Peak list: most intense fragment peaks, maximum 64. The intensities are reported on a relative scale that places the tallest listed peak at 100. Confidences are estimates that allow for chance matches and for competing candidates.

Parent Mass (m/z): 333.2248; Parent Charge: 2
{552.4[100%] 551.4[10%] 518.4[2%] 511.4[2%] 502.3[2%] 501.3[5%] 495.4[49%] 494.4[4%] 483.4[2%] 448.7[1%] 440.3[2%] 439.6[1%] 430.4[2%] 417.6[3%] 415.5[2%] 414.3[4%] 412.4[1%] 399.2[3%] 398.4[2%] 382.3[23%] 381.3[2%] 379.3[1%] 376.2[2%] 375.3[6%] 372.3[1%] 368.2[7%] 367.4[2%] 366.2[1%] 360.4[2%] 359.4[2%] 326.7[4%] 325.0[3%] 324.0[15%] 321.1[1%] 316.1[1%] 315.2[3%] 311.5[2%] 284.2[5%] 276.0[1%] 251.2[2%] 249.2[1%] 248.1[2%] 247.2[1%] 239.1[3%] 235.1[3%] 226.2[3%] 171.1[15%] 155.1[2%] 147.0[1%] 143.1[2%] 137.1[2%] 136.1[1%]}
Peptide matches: {"IGLGVAK(+8.01)": "very strong, 99%"}
Explained intensity: 67%
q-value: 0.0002
Species: Staphylococcus aureus
Observed mass: 664.435 Da
Annotation:
b2 171.1
y2 226.2
b3 284.2
precursor-H2O++ 324.0
y4 382.3
b5 440.3
y5 495.4
b6 511.4
y6 552.4

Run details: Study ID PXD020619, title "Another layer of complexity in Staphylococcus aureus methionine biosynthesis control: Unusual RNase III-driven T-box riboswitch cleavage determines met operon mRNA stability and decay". Organism: Staphylococcus aureus subsp. aureus str. Newman. The enzyme used for digestion was trypsin. Peptide fragmentation: CID. Fragment m/z values are accurate only to about 0.5.